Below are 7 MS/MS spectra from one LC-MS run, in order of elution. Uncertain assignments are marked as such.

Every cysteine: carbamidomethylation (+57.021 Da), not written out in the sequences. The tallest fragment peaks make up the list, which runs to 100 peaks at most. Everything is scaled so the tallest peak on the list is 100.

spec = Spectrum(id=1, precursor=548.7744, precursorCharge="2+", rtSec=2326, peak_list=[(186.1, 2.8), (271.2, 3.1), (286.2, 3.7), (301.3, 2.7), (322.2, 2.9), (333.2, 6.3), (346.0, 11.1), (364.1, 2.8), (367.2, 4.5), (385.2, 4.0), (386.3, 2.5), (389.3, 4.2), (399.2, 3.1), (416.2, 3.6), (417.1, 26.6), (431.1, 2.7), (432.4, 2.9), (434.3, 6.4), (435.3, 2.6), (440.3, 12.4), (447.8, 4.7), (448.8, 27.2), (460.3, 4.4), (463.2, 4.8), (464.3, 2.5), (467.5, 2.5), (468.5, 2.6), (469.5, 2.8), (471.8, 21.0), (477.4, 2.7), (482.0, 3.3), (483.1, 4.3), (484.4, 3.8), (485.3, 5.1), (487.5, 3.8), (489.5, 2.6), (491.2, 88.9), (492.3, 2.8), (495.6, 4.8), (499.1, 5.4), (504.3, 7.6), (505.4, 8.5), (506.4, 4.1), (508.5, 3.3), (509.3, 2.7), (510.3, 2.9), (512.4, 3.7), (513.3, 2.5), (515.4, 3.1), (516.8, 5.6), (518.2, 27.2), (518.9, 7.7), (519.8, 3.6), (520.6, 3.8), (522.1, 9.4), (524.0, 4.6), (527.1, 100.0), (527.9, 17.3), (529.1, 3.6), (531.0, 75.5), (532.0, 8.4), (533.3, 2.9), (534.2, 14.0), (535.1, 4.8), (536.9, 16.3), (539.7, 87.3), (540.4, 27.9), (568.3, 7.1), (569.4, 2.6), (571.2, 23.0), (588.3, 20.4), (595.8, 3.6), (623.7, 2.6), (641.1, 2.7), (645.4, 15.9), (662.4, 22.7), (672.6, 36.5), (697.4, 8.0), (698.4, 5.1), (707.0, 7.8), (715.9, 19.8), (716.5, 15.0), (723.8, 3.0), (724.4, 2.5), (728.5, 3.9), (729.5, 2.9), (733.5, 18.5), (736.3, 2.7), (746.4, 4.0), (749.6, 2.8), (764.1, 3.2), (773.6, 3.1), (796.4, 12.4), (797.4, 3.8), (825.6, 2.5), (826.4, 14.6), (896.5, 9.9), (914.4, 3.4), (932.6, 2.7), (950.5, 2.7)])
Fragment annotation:
m/z 333.2: y_2 +WK
m/z 434.3: y_3 +T
m/z 491.2: y_4 +G
m/z 662.4: y_5 +K[Carbamyl]
m/z 733.5: y_6 +A
m/z 896.5: y_7 +Y
m/z 448.8: y_7++
m/z 346.0: b_3-H2O
m/z 588.3: b_5-H2O
m/z 746.4: b_7-H2O
m/z 417.1: b_4-H2O or y_3-NH3
m/z 645.4: b_6-H2O or y_5-NH3
m/z 539.7: precursor-H2O++
m/z 492.3: y_4 iso1
Top candidate: EAYAK[Carbamyl]GTWK
Est. probability: 0.90
Other possibilities: n/a
Molecular formula: C50H73N13O15
Explained intensity: 33%
Bond coverage: 6 of 8
Neutral mass: 1095.534 Da
Residues the ladder does not order: E1-A2, W8-K9

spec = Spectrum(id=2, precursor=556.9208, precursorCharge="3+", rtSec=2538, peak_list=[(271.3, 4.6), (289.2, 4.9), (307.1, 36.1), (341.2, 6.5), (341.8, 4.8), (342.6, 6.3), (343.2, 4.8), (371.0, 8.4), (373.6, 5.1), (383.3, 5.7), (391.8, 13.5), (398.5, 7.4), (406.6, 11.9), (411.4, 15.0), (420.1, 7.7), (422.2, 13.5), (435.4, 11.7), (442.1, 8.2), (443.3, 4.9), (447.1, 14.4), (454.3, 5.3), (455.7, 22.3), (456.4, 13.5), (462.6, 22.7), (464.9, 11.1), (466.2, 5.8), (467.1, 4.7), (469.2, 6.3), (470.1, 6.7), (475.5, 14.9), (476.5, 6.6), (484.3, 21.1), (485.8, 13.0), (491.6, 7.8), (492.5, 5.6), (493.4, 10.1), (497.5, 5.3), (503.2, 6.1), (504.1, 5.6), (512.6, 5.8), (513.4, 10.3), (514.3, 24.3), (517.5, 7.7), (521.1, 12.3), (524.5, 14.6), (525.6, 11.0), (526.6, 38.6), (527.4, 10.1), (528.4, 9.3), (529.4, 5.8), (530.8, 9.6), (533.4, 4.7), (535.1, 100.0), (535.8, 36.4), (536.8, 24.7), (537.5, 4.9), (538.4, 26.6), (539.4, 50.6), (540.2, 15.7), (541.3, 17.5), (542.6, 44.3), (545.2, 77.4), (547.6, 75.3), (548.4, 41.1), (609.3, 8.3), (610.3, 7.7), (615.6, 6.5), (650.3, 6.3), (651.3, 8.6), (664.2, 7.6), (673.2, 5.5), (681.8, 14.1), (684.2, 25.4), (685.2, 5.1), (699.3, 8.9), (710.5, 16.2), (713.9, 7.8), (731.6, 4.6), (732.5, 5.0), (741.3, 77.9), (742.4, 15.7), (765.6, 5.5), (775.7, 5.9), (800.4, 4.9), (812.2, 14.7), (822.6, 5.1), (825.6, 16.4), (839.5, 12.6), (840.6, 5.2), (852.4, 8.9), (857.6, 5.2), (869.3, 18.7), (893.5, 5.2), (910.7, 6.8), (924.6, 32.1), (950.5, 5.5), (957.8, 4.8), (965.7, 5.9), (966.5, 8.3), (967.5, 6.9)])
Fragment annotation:
m/z 307.1: y_2 +CK
m/z 422.2: y_3 +D
m/z 684.2: y_5 +MM
m/z 741.3: y_6 +G
m/z 812.2: y_7 +A
m/z 406.6: y_7++
m/z 869.3: y_8 +G
m/z 435.4: y_8++
m/z 485.8: y_9++ +T
m/z 713.9: y_12++ +REK[Carbamyl]
m/z 699.3: b_5
m/z 800.4: b_6 +T
m/z 464.9: b_8++ +GA
m/z 493.4: b_9++ +G
m/z 681.8: b_12++ +MMD
m/z 685.2: y_5 iso1
m/z 742.4: y_6 iso1
Top candidate: ELREK[Carbamyl]TGAGMMDCK
Est. probability: 0.80
Other possibilities: something else (0.20)
Neutral mass: 1667.741 Da

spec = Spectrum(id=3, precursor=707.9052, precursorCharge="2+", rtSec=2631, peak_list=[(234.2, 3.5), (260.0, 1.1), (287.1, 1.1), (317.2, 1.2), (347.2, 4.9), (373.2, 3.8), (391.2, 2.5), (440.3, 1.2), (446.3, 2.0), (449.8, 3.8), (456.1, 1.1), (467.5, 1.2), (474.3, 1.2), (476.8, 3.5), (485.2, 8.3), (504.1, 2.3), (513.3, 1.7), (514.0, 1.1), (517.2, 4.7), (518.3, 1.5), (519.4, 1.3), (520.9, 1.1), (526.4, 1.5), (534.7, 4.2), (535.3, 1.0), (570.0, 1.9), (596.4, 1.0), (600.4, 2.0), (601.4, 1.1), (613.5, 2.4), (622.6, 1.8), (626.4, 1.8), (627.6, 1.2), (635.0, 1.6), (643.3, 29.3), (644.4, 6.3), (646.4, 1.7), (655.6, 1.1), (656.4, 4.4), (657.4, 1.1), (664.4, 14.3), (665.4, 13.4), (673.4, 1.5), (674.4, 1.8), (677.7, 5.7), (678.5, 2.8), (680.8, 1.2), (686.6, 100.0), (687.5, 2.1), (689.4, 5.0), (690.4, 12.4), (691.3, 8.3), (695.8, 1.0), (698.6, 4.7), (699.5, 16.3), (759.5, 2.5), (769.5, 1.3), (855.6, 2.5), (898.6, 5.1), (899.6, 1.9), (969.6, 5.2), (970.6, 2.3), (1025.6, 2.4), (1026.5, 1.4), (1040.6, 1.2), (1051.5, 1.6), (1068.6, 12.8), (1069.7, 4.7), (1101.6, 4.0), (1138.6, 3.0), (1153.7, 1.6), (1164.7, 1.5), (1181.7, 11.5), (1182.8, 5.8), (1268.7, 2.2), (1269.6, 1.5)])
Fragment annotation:
m/z 234.2: y_2 +SK
m/z 347.2: y_3 +I
m/z 517.2: y_5 +AV
m/z 759.5: y_7 +LE
m/z 656.4: b_5
m/z 898.6: b_7 +LE
m/z 969.6: b_8 +A
m/z 485.2: b_8++
m/z 1068.6: b_9 +V
m/z 1181.7: b_10 +I
m/z 1268.7: b_11 +S
m/z 518.3: y_5 iso1
m/z 657.4: b_5 iso1
m/z 899.6: b_7 iso1
m/z 970.6: b_8 iso1
m/z 1182.8: b_10 iso1
m/z 1269.6: b_11 iso1
Top candidate: K[Carbamyl]RQAELEAVISK
Est. probability: 0.50
Other possibilities: [Carbamyl]-KRQAELEAVISK (0.35); something else (0.15)
The peaks do not settle the modification site.
Neutral mass: 1413.796 Da

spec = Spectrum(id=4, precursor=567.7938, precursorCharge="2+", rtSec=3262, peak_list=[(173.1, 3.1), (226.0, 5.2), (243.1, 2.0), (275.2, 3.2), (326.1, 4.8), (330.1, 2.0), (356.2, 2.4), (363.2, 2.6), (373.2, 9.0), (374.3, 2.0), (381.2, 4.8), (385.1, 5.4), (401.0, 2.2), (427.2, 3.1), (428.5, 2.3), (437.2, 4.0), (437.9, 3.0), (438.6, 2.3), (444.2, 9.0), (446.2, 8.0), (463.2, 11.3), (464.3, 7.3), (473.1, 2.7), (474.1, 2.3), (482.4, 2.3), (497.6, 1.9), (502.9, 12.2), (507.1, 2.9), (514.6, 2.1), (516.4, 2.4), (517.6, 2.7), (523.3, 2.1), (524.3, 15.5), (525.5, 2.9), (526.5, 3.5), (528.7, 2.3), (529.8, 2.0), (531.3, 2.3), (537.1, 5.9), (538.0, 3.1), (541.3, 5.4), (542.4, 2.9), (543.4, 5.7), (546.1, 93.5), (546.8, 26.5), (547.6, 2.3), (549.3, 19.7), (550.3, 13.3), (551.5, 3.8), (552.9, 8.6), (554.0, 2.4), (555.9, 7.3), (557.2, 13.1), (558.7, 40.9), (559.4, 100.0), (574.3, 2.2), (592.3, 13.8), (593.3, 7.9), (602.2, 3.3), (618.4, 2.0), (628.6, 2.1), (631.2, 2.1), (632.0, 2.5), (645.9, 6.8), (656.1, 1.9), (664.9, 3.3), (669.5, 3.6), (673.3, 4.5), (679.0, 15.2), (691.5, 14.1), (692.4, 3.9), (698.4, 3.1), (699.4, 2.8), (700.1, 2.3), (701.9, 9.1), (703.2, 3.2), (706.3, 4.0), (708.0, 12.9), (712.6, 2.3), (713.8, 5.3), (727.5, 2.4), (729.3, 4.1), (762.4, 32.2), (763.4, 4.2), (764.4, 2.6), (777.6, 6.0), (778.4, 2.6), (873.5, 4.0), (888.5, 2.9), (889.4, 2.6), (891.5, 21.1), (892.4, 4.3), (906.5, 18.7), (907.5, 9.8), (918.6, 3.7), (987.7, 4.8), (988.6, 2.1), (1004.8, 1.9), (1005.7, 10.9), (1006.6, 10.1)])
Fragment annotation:
m/z 275.2: y_2 +KK
m/z 463.2: y_4 +GM
m/z 592.3: y_5 +E
m/z 691.5: y_6 +V
m/z 762.4: y_7 +A
m/z 891.5: y_8 +E
m/z 502.9: y_9++ +I
m/z 373.2: b_3 +[Carbamyl]-SIE
m/z 444.2: b_4 +A
m/z 729.3: b_7 +VEG
m/z 574.3: y_5-H2O
m/z 673.3: y_6-H2O
m/z 873.5: y_8-H2O
m/z 558.7: precursor-H2O++
m/z 374.3: b_3 iso1
m/z 692.4: y_6 iso1
m/z 763.4: y_7 iso1
m/z 892.4: y_8 iso1
Top candidate: [Carbamyl]-SIEAVEGMKK
Est. probability: 0.85
Other possibilities: something else (0.15)
Molecular formula: C47H83N13O17S
Explained intensity: 24%
Bond coverage: 8 of 9
Neutral mass: 1133.573 Da
Residues the ladder does not order: none

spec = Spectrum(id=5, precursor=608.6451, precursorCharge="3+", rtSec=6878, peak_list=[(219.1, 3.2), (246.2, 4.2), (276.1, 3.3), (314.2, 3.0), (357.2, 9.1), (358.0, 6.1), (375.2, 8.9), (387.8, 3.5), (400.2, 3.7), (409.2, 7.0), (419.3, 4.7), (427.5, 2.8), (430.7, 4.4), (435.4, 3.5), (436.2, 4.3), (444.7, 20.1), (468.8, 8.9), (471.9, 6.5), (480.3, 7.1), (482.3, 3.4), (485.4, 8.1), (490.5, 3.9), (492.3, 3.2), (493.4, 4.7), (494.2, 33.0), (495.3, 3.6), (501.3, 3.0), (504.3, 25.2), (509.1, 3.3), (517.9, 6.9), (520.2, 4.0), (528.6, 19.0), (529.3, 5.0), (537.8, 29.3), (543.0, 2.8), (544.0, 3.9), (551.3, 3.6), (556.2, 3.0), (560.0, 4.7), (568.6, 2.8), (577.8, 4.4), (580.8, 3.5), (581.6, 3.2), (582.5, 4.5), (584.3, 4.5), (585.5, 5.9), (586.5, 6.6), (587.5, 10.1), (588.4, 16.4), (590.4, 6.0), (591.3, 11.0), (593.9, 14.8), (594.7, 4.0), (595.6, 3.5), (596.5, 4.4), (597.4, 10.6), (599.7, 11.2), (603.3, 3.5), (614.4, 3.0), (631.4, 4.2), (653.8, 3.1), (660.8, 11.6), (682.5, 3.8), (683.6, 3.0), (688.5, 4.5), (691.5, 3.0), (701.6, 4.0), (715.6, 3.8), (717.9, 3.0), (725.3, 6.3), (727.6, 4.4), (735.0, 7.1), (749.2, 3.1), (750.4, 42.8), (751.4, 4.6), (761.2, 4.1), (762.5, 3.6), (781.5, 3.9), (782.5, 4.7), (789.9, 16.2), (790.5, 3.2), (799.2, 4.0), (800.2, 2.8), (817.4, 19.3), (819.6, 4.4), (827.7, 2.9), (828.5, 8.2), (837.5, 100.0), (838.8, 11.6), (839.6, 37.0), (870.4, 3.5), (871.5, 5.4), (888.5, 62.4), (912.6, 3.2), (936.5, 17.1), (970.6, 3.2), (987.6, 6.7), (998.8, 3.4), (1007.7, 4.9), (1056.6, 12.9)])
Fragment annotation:
m/z 246.2: y_2 +VK
m/z 375.2: y_3 +E
m/z 504.3: y_4 +E
m/z 750.4: y_6 +FV
m/z 837.5: y_7 +S
m/z 936.5: y_8 +V
m/z 468.8: y_8++
m/z 597.4: y_11++ +GEA
m/z 653.8: y_12++ +L
m/z 817.4: b_7
m/z 888.5: b_8 +A
m/z 444.7: b_8++
m/z 987.6: b_9 +V
m/z 494.2: b_9++
m/z 537.8: b_10++ +S
m/z 660.8: b_12++ +FV
m/z 789.9: b_14++ +EE
m/z 839.6: b_15++ +V
m/z 357.2: y_3-H2O
m/z 588.4: y_11-H2O++
m/z 485.4: b_9-H2O++
m/z 1056.6: b_10-H2O
m/z 751.4: y_6 iso1
Top candidate: [Carbamyl]-MNKTLGEAVSFVEEVK
Est. probability: 0.70
Other possibilities: MNK[Carbamyl]TLGEAVSFVEEVK (0.15)
The peaks do not settle the modification site.
Neutral mass: 1822.913 Da

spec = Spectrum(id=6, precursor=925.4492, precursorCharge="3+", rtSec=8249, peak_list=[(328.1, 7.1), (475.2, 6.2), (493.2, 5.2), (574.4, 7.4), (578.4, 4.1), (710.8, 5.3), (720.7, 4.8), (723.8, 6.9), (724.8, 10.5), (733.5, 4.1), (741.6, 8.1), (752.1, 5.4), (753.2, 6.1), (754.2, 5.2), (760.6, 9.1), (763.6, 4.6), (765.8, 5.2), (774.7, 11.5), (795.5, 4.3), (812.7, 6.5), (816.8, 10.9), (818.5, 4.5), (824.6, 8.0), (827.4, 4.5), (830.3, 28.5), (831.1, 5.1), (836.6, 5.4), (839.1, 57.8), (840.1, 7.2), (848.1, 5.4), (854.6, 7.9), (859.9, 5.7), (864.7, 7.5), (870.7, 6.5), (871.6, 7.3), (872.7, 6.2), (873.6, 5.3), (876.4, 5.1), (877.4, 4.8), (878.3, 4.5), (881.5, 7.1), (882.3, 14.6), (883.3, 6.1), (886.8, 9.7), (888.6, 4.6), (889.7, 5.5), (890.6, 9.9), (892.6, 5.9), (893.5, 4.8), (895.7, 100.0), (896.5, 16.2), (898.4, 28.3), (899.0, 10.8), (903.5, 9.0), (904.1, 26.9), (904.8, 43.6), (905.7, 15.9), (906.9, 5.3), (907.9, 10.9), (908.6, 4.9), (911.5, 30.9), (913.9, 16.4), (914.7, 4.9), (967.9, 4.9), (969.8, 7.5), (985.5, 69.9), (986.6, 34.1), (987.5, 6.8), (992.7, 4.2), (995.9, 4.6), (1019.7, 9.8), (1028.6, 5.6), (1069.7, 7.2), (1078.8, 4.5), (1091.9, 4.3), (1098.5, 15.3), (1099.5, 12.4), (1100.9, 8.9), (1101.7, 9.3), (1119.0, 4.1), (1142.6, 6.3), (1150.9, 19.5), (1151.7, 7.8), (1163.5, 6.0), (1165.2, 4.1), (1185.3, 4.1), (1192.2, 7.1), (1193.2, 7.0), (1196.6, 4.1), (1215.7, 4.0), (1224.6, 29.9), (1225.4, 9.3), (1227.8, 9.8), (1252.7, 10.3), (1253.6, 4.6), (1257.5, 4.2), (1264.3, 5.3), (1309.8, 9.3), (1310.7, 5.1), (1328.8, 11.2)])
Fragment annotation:
m/z 578.4: y_4
m/z 741.6: y_5 +Y
m/z 888.6: y_6 +F
m/z 985.5: y_7 +P
m/z 1098.5: y_8 +L
m/z 1328.8: y_10 +TE
m/z 827.4: y_13++ +MGH
m/z 1019.7: y_16++ +VRE
m/z 1100.9: y_17++ +Y
m/z 1150.9: y_18++ +V
m/z 816.8: y_19+++ +F
m/z 328.1: b_3 +[Carbamyl]-GNL
m/z 475.2: b_4 +F
m/z 574.4: b_5 +V
m/z 836.6: b_7 +YV
m/z 992.7: b_8 +R
m/z 1252.7: b_10 +EM
m/z 1309.8: b_11 +G
m/z 774.7: b_13++ +HT
m/z 839.1: b_14++ +E
m/z 895.7: b_15++ +L
m/z 986.6: y_7 iso1
m/z 1099.5: y_8 iso1
m/z 1253.6: b_10 iso1
Top candidate: [Carbamyl]-GNLFVYVREMGHTELPFYQQRM[Oxidation]
Est. probability: 0.85
Other possibilities: something else (0.15)
Molecular formula: C124H184N34O35S2
Explained intensity: 40%
Bond coverage: 16 of 21
Neutral mass: 2773.326 Da
Residues the ladder does not order: G1-L3, Q19-M22

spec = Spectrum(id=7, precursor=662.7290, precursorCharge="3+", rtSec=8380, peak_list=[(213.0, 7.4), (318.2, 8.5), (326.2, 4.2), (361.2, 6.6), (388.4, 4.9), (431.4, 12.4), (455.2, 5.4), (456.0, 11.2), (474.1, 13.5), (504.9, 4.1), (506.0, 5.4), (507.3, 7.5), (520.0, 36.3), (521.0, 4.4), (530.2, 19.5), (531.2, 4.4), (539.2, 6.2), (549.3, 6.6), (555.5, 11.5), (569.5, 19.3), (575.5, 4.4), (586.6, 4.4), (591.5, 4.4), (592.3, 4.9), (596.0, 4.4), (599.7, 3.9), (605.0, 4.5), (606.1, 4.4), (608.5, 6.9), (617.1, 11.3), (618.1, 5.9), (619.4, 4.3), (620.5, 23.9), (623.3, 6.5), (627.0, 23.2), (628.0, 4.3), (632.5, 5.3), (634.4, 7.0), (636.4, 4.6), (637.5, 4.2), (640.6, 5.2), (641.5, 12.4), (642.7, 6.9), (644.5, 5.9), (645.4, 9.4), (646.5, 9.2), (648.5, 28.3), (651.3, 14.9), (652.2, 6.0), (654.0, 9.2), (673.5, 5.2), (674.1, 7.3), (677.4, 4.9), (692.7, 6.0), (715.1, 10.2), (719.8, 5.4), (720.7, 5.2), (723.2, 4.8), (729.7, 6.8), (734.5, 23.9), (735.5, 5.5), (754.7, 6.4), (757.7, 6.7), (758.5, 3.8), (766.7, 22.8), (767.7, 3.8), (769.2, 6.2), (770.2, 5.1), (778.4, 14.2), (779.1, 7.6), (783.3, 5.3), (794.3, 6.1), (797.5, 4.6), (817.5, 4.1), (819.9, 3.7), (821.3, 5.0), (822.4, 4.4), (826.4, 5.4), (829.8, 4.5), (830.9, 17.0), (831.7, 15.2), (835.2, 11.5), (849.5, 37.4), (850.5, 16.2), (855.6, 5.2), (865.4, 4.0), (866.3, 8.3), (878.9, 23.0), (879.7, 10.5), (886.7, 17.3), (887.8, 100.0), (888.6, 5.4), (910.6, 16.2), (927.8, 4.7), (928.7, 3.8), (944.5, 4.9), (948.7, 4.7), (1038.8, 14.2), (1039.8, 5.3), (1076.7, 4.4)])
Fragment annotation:
m/z 318.2: y_2 +K[Carbamyl]K
m/z 431.4: y_3 +I
m/z 677.4: y_5 +FV
m/z 734.5: y_6 +G
m/z 849.5: y_7 +D
m/z 948.7: y_8 +V
m/z 1076.7: y_9 +Q
m/z 617.1: y_10++ +R
m/z 673.5: y_11++ +L
m/z 766.7: y_13++ +SV
m/z 830.9: y_14++ +E
m/z 887.8: y_15++ +L
m/z 641.5: b_6
m/z 910.6: b_8 +LR
m/z 456.0: b_8++
m/z 1038.8: b_9 +Q
m/z 520.0: b_9++
m/z 569.5: b_10++ +V
m/z 627.0: b_11++ +D
m/z 778.4: b_14++ +GFV
m/z 835.2: b_15++ +I
m/z 735.5: y_6 iso1
m/z 850.5: y_7 iso1
m/z 1039.8: b_9 iso1
Top candidate: VLLESVLRQVDGFVIK[Carbamyl]K
Est. probability: 0.90
Other possibilities: n/a
Molecular formula: C91H156N24O25
Explained intensity: 45%
Bond coverage: 12 of 16
Neutral mass: 1985.165 Da
Residues the ladder does not order: V1-L2, S5-V6, F13-V14, K16-K17

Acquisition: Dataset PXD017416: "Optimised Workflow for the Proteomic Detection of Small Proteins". Origin (species): Bacillus subtilis subsp. subtilis str. 168. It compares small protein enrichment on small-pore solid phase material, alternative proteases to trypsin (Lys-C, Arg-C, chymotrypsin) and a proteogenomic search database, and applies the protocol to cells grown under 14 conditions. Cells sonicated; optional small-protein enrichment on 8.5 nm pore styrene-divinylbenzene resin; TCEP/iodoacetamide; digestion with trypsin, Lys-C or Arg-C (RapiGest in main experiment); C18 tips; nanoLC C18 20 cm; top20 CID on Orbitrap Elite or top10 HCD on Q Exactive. Proteins were digested with trypsin. Frag. method: CID. Fragments were measured at unit resolution, so match them within 0.5 m/z.